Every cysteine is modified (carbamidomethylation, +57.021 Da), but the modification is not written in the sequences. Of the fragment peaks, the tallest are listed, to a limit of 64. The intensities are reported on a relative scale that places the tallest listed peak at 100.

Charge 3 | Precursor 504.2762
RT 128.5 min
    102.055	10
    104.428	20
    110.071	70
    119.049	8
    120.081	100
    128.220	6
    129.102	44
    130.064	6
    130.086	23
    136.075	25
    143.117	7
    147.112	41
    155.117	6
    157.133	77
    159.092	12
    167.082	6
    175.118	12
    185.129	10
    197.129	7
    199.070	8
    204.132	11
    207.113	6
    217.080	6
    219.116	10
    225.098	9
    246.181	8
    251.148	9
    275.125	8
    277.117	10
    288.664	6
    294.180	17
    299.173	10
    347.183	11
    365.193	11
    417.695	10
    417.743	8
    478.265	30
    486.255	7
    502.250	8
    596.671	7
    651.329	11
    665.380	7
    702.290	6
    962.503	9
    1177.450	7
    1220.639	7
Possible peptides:
#1 AINIHHSFLPSFK | 99%
Modified residues: none
Monoisotopic mass: 1509.8092 Da
Backbone bonds with an ion: 6 of 12
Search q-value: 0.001
Species: Bordetella bronchiseptica
Marked peaks:
- y1, 147.112
- y2, 294.180
- y4, 478.265
- y8, 962.503
- b2, 185.129
- b3, 299.173
- y1-H2O, 129.102
- y1-NH3, 130.086
- a2, 157.133
- internal HS, 225.098
- internal IH, 251.148
- internal HH, 275.125
- internal NIH, 365.193
- internal NIHH, 502.250
- imm. H, 110.071
- imm. F, 120.081

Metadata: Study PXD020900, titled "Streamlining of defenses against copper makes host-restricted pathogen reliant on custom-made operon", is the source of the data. Organism of origin: Bordetella bronchiseptica. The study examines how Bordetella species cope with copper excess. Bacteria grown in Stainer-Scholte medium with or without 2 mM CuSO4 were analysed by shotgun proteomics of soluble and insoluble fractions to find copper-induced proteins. The sample: material: cells; medium: Stainer-Scholte medium. Peptides were generated by digestion with trypsin. Mass spectrometer: Q Exactive.